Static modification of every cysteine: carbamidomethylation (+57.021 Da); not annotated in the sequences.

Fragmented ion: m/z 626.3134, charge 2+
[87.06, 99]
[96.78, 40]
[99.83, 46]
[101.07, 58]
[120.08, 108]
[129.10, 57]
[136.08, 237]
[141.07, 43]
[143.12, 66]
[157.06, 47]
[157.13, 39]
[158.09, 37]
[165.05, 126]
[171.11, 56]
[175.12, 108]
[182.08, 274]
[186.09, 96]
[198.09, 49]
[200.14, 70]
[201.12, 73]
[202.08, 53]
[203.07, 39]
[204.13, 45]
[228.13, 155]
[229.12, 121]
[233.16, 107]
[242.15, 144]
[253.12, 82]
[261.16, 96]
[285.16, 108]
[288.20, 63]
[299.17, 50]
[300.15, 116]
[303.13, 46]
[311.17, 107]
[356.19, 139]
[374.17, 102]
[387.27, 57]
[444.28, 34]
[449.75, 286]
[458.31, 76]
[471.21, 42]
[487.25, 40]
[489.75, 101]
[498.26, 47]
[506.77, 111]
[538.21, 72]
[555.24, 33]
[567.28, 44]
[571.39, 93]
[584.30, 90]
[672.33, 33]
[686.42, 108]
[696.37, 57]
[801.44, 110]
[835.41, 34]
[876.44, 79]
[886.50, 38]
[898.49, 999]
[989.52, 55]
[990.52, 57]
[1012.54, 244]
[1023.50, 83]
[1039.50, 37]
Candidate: LDAVNAITSNAY [99%]
Elemental formula: C54H86N14O20 | Explained intensity: 21% | Backbone bonds with an ion: 6 of 11 | Observed mass: 1250.612 Da | Termini: one end was not made by the enzyme
Matched peaks:
182.08  y1
136.08  imm(Y)
229.12  b2
300.15  b3
87.06  imm(N)
584.30  b6
1023.50  y10
253.12  y2
201.12  a2
538.21  y5-NH3
567.28  b6-NH3
555.24  y5

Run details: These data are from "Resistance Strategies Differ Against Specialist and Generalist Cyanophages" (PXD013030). The sample: organism: Synechococcus; treatment: cyanophage infection. Proteolytic enzyme: trypsin. Spectra were acquired by HCD fragmentation; the instrument was Q Exactive.